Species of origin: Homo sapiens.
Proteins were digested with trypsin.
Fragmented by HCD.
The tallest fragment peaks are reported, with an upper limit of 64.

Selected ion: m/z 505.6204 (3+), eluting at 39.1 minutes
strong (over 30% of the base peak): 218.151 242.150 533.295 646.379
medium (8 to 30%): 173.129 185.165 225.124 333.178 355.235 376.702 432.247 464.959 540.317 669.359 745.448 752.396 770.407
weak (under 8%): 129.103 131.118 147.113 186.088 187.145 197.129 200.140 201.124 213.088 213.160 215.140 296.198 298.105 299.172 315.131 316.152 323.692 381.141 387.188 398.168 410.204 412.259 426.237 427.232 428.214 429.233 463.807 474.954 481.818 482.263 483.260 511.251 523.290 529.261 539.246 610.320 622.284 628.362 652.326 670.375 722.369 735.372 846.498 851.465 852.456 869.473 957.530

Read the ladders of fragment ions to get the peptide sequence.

The neutral mass of the precursor (m/z 505.6204, 3+) is 1513.839 Da.

y ions: C-terminus first, starting mass water plus a proton (19.018):
y1 147.113: +128.095 = K
y2 218.151: +71.038 = A
y3 333.178: +115.027 = D
y4 432.247: +99.069 = V
y5 533.295: +101.048 = T
y6 646.379: +113.084 = L/I
y7 745.448: +99.069 = V
y8 846.498: +101.050 = T
Last y ion to MH+: 668.35 = a gap, not read here

b ions read from the N-terminal end; the starting point is a proton (1.007):
b2 242.150: +241.143 = possibly L/I + Q (order not shown)
b3 355.235: +113.085 = L/I
b4 412.259: +57.024 = G
b5 540.317: +128.058 = Q
b6 669.359: +129.042 = E
b7 770.407: +101.048 = T
b8 869.473: +99.066 = V

Combined: {241.143}LGQETVLTVDAK. These steps give only the mass of each gap. Mass does not tell L from I, so L stands for either.

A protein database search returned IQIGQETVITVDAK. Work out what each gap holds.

The gap of 241.143 is IQ, calculated 241.143.
Total: 1513.835 Da calculated, 1513.839 Da from the precursor.

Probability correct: 0.99
Interpreted peaks: 129.103: y1-H2O, 147.113: y1, 185.165: internal-VI-CO, 186.088: internal-GQ, 187.145: internal-IT-CO, 197.129: internal-IT-H2O, 200.140: y2-H2O, 201.124: y2-NH3, 213.160: internal-VI, 215.140: internal-IT, 218.151: y2, 225.124: b2-NH3, 242.150: b2, 299.172: internal-QIG, 315.131: internal-GQE, 316.152: y3-NH3, 323.692: y6²⁺, 333.178: y3, 355.235: b3, 387.188: internal-TVDA, 412.259: b4, 427.232: internal-QIGQ, 428.214: internal-IGQE, 429.233: internal-ITVD, 432.247: y4, 523.290: b5-NH3, 533.295: y5, 540.317: b5, 628.362: y6-H2O, 646.379: y6, 652.326: b6-NH3, 669.359: b6, 745.448: y7, 752.396: b7-H2O, 770.407: b7, 846.498: y8, 851.465: b8-H2O, 852.456: b8-NH3, 869.473: b8, 957.530: y9-H2O